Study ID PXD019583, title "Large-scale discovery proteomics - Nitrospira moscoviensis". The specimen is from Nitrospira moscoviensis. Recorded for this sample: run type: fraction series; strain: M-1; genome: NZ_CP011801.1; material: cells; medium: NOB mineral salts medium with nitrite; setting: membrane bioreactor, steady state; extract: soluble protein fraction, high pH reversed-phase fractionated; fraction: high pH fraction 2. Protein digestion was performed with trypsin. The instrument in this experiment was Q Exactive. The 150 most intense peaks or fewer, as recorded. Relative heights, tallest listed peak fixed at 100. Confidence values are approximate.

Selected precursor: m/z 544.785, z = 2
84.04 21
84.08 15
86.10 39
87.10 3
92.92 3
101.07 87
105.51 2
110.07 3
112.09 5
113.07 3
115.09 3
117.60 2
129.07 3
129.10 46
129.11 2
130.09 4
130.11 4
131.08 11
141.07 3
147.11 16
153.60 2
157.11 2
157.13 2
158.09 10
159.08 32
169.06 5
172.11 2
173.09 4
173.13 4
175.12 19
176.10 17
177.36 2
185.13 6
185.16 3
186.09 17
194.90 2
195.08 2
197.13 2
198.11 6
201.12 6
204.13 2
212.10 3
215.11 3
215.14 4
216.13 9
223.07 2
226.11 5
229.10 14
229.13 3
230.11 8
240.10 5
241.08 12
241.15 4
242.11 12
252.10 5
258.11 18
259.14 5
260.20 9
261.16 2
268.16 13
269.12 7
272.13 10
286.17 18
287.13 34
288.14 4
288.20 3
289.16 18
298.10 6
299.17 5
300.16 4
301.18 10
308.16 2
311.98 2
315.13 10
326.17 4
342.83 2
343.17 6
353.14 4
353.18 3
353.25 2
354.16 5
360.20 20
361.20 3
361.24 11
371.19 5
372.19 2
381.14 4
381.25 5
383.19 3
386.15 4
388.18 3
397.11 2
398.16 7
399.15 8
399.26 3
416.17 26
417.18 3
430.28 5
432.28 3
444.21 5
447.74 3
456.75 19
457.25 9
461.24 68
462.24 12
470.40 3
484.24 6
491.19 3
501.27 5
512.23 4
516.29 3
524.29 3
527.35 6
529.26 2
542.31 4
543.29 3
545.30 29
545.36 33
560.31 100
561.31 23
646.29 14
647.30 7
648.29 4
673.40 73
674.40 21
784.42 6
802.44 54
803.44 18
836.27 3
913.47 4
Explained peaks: 175.12 y1, 289.16 y3, 360.20 y4, 461.24 y5, 560.31 y6, 673.40 y7, 802.44 y8, 159.08 b2, 287.13 b3, 416.17 b4, 529.26 b5, 157.11 y1-H2O, 158.09 y1-NH3, 215.11 y2-NH3, 272.13 y3-NH3, 343.17 y4-NH3, 444.21 y5-NH3, 542.31 y6-H2O, 784.42 y8-H2O, 913.47 y9-NH3, 456.75 y9-H2O 2+, 141.07 b2-H2O, 269.12 b3-H2O, 398.16 b4-H2O, 399.15 b4-NH3, 512.23 b5-NH3, 131.08 a2, 259.14 a3, 501.27 a5, 129.07 int AG, 173.09 int TA, 173.13 int VT-CO, 186.09 int GQ, 201.12 int VT, 212.10 int TAG-H2O, 230.11 int TAG, 240.10 int QE-H2O, 258.11 int QE, 315.13 int GQE, 353.18 int QEI-H2O, 371.19 int QEI, 84.04 Imm-E-H2O, 86.10 Imm-L/I, 101.07 Imm-Q, 112.09 Imm-R-NH3, 129.11 Imm-R, 87.10 Imm-L/I isotope, 288.14 b3 isotope, 361.20 y4 isotope, 417.18 b4 isotope, 457.25 y9-H2O 2+ isotope, 462.24 y5 isotope, 561.31 y6 isotope, 674.40 y7 isotope, 803.44 y8 isotope
Putative peptide: TGQEIVTAGGR
Confidence: 99%
Share of listed intensity explained: 65%; From protein: Phosphoribosylamine--glycine ligase (purD, A0A0K2GC88); Taxon: Nitrospira moscoviensis; Precursor neutral mass: 1087.555 Da